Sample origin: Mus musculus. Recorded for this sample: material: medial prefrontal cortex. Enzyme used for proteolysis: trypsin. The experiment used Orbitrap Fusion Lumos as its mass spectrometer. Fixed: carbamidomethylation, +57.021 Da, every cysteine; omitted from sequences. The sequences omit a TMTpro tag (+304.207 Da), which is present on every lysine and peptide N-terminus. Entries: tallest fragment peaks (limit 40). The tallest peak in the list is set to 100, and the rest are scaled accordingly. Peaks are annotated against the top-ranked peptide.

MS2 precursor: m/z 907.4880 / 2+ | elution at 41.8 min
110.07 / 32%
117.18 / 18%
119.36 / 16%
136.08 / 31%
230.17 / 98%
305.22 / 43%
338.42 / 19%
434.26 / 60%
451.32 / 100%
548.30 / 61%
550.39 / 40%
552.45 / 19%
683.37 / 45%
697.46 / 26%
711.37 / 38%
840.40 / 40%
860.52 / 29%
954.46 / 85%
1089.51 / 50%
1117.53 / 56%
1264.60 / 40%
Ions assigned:
* 451.32 = y1 +K
* 550.39 = y2 +V
* 697.46 = y3 +F
* 860.52 = y4 +Y
* 434.26 = b1 +E
* 548.30 = b2 +N
* 711.37 = b3 +Y
* 840.40 = b4 +E
* 954.46 = b5 +N
* 1117.53 = b6 +Y
* 1264.60 = b7 +F
* 683.37 = a3
* 136.08 = immonium Y
* 305.22 = intact tag
Candidates:
  ENYENYFVK (firm, 99%)
Chemical formula: C72[13C]14H126N14[15N]4O24
Share of listed intensity explained: 73%
Backbone bonds with an ion: 8 of 8
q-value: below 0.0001
Protein: Glutamyl-tRNA(Gln) amidotransferase subunit A, mitochondrial (Qrsl1, Q9CZN8)
Organism: Mus musculus
Order taken from the database: none